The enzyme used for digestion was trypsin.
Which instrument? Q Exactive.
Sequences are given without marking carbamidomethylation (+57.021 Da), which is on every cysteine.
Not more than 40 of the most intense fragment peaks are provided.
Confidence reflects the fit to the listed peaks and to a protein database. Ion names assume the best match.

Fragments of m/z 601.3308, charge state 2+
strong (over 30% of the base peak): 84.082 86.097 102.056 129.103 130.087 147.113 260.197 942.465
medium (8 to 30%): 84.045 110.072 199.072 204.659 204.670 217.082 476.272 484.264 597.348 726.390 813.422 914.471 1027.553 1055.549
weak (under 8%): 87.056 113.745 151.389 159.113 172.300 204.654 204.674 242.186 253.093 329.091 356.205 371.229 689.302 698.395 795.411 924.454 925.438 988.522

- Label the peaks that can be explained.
  147.11 y1, 260.20 y2, 476.27 y4, 356.21 b3, 484.26 b4, 597.35 b5, 726.39 b6, 813.42 b7, 942.47 b8, 1055.55 b9, 129.10 y1-18, 130.09 y1-17, 242.19 y2-18, 371.23 y3-18, 1027.55 y9-18, 795.41 b7-18, 924.45 b8-18, 925.44 b8-17, 698.40 a6, 914.47 a8, 199.07 ES-18 internal, 217.08 ES internal, 84.05 imm(E-18), 84.08 imm(K-17), 86.10 imm(L/I), 102.06 imm(E)

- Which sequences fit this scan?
  RAQQLESEIK
P(correct): 99%

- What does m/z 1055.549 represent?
  m/z 1055.549 is due to b9, that is, the first 9 residues (RAQQLESEI), charge 1+.

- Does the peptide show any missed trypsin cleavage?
  1 skipped, after R1.